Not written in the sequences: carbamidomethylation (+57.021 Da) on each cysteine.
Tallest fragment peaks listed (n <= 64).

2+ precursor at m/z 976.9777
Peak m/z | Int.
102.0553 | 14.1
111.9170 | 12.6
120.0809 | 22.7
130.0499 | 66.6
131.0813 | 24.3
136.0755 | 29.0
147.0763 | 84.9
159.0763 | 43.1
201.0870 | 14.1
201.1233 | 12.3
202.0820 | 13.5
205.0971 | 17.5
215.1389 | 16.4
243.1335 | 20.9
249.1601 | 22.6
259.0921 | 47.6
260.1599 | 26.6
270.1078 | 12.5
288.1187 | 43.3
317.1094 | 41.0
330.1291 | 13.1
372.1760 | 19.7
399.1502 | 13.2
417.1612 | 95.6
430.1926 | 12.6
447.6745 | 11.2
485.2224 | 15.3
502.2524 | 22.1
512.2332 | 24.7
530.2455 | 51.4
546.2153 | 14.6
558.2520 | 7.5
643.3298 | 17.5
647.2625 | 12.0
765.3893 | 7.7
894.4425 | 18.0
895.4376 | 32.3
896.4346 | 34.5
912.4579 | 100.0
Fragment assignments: 147.0763 y1, 260.1599 y2, 159.0763 b2, 288.1187 b3, 417.1612 b4, 530.2455 b5, 643.3298 b6, 130.0499 y1-NH3, 243.1335 y2-NH3, 558.2520 y5-H2O, 270.1078 b3-H2O, 399.1502 b4-H2O, 512.2332 b5-H2O, 131.0813 a2, 502.2524 a5, 201.0870 internal-AE, 201.1233 internal-SI, 202.0820 internal-SN, 205.0971 internal-FG, 215.1389 internal-IT, 259.0921 internal-EE, 317.1094 internal-SND, 330.1291 internal-AEE, 372.1760 internal-EEI, 430.1926 internal-SNDL, 102.0553 immonium E, 120.0809 immonium F
Sequences that fit:
1) SAEEIIFGSITTGASNDLQ, probability 0.90
Modified residues: none
Precursor mass error: +1.7 ppm
Matched intensity: 72%
Bond coverage: 7 of 18
Observed mass: 1951.941 Da

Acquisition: Sample source (organism): Synechococcus elongatus PCC 7942 = FACHB-805. Recorded for this sample: strain: PCC 7942; material: isolated thylakoid membranes; genotype: wild type; medium: BG11; treatment: growth light (40 µmol photons m-2 s-1); time: 14 days. Digestion protease: trypsin. MS instrument: Q Exactive.